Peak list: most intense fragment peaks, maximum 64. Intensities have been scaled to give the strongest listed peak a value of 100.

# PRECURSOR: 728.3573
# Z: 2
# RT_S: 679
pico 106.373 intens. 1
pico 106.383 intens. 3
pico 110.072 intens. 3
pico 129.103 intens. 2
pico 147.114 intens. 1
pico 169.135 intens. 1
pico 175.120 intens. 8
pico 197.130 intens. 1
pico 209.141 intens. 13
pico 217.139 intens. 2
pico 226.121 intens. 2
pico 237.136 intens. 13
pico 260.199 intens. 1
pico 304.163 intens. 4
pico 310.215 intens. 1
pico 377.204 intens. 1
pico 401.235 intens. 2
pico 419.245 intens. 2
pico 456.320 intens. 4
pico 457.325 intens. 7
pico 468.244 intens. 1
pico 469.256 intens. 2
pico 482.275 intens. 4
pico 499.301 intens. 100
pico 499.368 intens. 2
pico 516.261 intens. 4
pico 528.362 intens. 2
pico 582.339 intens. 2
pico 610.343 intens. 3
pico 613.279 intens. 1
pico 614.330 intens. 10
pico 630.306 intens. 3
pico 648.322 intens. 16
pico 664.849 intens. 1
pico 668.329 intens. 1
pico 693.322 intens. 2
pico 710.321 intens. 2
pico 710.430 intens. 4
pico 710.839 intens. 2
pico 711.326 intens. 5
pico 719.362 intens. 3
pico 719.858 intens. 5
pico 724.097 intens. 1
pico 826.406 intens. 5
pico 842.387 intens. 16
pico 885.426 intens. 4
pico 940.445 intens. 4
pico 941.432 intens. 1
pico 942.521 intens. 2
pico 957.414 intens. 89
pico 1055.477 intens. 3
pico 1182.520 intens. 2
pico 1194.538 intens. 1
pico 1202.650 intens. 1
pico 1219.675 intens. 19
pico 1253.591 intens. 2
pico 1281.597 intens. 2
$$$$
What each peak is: 175.120 = y1, 217.139 = a2, 226.121 = int(PQ), 401.235 = b3, 482.275 = y4-NH3, 499.301 = y4, 516.261 = b4, 613.279 = b5-NH3, 614.330 = y5, 630.306 = b5, 826.406 = y7, 842.387 = b7, 940.445 = y8, 957.414 = b8, 1055.477 = y9, 1182.520 = b10, 1281.597 = b11
Putative IDs:
- MLRDNPDDPQVR 99%
Mods: none
Calculated mass: 1454.6936 Da
Matched intensity: 65%
Protein match: Peptidase, U32 family (DVU_3314, Q725W1)
Organism: Nitratidesulfovibrio vulgaris

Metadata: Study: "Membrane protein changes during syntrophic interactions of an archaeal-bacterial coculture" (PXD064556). Organisms in this study: Nitratidesulfovibrio vulgaris str. Hildenborough and Methanococcus maripaludis S2. enzyme=trypsin. Spectra from Orbitrap Exploris 480, fragmentation method HCD.